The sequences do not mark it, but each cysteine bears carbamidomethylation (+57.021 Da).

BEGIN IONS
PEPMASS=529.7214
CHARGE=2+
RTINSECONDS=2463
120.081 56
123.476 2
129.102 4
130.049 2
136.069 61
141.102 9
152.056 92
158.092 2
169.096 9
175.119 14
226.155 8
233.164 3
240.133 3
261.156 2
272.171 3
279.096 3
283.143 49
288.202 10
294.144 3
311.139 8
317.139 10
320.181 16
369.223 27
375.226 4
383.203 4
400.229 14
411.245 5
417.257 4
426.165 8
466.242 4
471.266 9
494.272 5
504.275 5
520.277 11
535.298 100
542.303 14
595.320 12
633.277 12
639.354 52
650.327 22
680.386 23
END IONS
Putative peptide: FYDPS[Phospho]PPR (99%)
PTMs: phosphorylation on S5
Formula: C46H64N11O16P
Monoisotopic mass: 1057.4270 Da
Matched intensity: 45%
Observed mass: 1057.428 Da
Residues whose order the peaks leave open: F1-Y2, P4-S5
Fragment assignments:
immonium F: 120.081
y1-NH3: 158.092
y1: 175.119
y2: 272.171
internal-YD: 279.096
a2: 283.143
b2: 311.139
y5^2+: 317.139
y3: 369.223
b3: 426.165
y5-H3PO4: 535.298
y5: 633.277
y6-H3PO4: 650.327

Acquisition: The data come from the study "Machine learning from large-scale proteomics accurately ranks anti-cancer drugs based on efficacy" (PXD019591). Sample species: Homo sapiens. Sample conditions: material: cancer cell line. The sample was digested using trypsin. Spectrometer: Q Exactive Plus.